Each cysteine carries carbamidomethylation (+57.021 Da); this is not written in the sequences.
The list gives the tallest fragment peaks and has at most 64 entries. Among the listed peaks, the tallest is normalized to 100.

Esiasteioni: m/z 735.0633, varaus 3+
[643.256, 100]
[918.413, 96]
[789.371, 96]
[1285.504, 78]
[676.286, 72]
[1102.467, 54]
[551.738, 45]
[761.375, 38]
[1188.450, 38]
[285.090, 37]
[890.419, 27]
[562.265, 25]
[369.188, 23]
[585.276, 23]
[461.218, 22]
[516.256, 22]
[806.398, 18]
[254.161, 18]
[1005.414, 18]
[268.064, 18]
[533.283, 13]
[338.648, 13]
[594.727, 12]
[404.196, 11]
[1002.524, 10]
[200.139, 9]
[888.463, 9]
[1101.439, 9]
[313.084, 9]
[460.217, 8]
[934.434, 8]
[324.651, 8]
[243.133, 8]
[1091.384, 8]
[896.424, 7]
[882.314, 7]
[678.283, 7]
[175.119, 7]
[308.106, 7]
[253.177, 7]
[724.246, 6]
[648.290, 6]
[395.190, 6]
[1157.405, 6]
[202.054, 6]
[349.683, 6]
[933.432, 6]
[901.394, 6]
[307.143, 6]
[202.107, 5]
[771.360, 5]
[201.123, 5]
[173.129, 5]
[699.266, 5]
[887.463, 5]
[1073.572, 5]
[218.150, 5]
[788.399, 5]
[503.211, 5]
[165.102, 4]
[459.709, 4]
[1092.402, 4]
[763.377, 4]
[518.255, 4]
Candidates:
#1 AKFAEAEALAKSVVQAAGAGDAK (90%)
Modifications: none | Elemental formula: C96H159N27O32 | Precursor mass error: +1.6 ppm | Explained intensity: 5% | Backbone bonds with an ion: 7 of 22 | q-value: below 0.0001 | Taxon: Ectocarpus siliculosus | Order not shown by the fragments: A1-K2, F3-A10, S12-V13, Q15-A17, G18-D21, A22-K23
Peak labels: 218.150 [y2], 518.255 [y6], 788.399 [y9], 887.463 [y10], 1073.572 [y12], 200.139 [b2], 1002.524 [b10], 201.123 [y2-NH3], 771.360 [y9-NH3], 165.102 [b3-H2O²⁺]

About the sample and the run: The specimen is from Ectocarpus siliculosus. Recorded for this sample: strain: Ec32; material: histones from isolated nuclei; extract: acid-extracted histones, SDS-PAGE gel band, protease digest. The digestion used trypsin. Mass spectrometer: Q Exactive HF-X. Fragmentation method: HCD.